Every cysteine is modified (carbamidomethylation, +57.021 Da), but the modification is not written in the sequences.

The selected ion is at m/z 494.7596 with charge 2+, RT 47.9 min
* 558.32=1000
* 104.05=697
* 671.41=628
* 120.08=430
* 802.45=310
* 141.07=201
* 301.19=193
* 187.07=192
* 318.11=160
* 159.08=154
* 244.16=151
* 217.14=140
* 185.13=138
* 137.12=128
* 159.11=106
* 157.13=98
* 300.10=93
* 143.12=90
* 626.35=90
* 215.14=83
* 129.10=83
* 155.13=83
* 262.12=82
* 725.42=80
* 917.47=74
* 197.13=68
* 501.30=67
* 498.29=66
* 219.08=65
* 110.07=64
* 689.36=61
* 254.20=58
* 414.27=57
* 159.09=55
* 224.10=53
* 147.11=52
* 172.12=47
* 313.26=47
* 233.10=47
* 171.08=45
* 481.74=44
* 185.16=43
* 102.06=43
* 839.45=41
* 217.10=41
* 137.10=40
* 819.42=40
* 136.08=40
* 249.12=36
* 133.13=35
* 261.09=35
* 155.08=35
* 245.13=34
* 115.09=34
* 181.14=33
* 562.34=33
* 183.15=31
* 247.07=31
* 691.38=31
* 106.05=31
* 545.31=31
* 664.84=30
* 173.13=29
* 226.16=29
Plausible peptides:
1. ADMLGSLGPK (prob. 99%)
Mods: none | Elemental formula: C42H73N11O14S | Precursor error: -1.3 ppm | Backbone bonds with an ion: 9 of 9 | Source protein: Rho guanine nucleotide exchange factor 1 (ARHGEF1, Q92888) | Protein's organism: Homo sapiens | Precursor neutral mass: 987.505 Da
What each peak is: 147.11 (y1), 244.16 (y2), 301.19 (y3), 414.27 (y4), 501.30 (y5), 558.32 (y6), 671.41 (y7), 802.45 (y8), 917.47 (y9), 187.07 (b2), 318.11 (b3), 129.10 (y1-H2O), 226.16 (y2-H2O), 300.10 (b3-H2O), 159.08 (a2), 155.08 (internal-GP), 217.14 (internal-ML-CO), 219.08 (internal-DM-CO), 245.13 (internal-ML), 247.07 (internal-DM), 104.05 (M immonium)

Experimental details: The analysed material came from Homo sapiens. Fragmented using HCD.